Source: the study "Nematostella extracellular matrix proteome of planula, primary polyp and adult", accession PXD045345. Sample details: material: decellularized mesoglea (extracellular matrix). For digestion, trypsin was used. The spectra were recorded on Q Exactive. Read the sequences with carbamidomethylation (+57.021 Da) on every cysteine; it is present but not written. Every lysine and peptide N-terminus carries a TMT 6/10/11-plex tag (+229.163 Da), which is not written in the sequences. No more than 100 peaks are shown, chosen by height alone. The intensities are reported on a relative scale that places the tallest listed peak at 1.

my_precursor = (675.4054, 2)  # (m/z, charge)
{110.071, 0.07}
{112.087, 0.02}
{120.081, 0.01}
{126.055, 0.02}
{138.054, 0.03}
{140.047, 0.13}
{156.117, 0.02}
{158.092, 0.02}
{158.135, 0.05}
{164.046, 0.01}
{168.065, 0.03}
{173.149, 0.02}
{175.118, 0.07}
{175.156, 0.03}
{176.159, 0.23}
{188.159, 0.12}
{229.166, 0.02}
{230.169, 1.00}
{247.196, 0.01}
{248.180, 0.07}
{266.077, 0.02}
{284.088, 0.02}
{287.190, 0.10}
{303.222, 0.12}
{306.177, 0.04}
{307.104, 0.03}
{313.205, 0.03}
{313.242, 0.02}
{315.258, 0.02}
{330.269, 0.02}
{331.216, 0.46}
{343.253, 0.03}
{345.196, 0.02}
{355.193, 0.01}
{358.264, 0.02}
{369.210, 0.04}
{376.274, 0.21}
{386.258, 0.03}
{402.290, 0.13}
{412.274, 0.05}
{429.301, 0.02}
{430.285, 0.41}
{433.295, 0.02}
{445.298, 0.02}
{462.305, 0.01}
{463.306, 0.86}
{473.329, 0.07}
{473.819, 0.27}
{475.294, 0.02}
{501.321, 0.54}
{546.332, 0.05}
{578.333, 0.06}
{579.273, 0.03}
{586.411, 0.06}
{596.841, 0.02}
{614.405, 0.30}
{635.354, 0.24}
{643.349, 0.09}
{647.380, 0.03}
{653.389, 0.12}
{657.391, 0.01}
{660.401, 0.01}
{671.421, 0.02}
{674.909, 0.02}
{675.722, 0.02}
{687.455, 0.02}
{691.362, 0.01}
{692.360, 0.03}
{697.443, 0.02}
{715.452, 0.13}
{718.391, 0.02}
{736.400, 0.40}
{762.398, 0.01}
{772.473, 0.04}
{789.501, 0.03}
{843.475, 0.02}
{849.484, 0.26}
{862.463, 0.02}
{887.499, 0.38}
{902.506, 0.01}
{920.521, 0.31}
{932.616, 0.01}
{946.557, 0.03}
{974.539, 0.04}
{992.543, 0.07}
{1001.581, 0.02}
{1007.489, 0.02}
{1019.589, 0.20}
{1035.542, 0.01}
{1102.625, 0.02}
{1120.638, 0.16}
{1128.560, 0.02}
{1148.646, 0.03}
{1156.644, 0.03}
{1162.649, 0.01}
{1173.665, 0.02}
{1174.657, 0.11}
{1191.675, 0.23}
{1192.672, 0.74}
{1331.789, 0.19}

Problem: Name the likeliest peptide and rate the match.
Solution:
* TVALTGDSK, confident

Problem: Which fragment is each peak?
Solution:
230.169  intact tag
303.222  a(1)
331.216  b(1)
358.264  y(1)-H2O
376.274  y(1)
402.290  a(2)
412.274  b(2)-H2O
430.285  b(2)
445.298  y(2)-H2O
463.306  y(2)
473.329  a(3)
501.321  b(3)
578.333  y(3)
586.411  a(4)
614.405  b(4)
635.354  y(4)
687.455  a(5)
697.443  b(5)-H2O
715.452  b(5)
718.391  y(5)-H2O
736.400  y(5)
772.473  b(6)
849.484  y(6)
887.499  b(7)
902.506  y(7)-H2O
920.521  y(7)
974.539  b(8)
1001.581  y(8)-H2O
1019.589  y(8)

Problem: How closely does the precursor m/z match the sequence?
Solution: The calculated m/z comes out at 675.4057, for an error of -0.4 ppm.

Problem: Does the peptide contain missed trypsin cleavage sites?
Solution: No missed cleavages.

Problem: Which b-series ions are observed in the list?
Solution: b1, b2, b3, b4, b5, b6, b7 and b8.

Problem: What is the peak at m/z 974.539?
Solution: mz=974.539; ion=b(8); description=the first 8 residues (TVALTGDS), charge 1+